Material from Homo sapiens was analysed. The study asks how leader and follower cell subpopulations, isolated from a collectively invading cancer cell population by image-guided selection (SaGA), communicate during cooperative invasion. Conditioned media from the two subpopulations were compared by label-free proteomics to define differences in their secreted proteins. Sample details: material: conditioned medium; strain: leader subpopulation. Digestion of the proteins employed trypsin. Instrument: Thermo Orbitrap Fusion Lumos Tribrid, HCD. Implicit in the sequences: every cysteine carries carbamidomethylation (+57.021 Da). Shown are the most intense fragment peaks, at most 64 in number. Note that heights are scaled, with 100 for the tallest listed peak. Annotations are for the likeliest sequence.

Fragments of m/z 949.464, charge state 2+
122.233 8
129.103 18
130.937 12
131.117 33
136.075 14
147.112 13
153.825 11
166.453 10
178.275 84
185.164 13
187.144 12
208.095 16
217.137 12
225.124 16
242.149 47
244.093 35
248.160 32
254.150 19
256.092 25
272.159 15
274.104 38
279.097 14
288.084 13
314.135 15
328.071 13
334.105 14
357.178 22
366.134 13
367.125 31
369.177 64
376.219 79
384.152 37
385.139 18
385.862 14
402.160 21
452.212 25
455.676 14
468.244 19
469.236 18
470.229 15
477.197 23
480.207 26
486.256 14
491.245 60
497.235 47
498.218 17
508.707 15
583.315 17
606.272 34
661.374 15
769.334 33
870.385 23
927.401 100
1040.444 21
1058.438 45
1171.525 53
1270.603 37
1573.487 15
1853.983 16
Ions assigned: 147.11 [y1] | 248.16 [y2] | 376.22 [y4] | 491.25 [y5] | 606.27 [y6] | 769.33 [y7] | 870.39 [y8] | 927.40 [y9] | 1058.44 [y10] | 1171.53 [y11] | 1270.60 [y12] | 242.15 [b2] | 357.18 [b3] | 129.10 [y1-H2O] | 1040.44 [y10-H2O] | 225.12 [b2-NH3] | 497.24 [b5-H2O] | 498.22 [b5-NH3] | 244.09 [int. QD] | 254.15 [int. GTI-H2O] | 256.09 [int. DGT-H2O] | 272.16 [int. GTI] | 274.10 [int. DGT] | 279.10 [int. YD] | 288.08 [int. DDG] | 402.16 [int. QDGT] | 136.08 [Imm-Y]
What it could be:
1. IQDGTIVLMGTYDDGATK | confident, 99%
Share of listed intensity explained: 57%
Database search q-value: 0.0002
Protein: Protein FAM3C (FAM3C, Q92520)
Taxon: Homo sapiens
Measured neutral mass: 1896.913 Da
Specificity: one end was not made by the enzyme
Stretches of unproven order: I1-Q2, G4-I6, G15-A16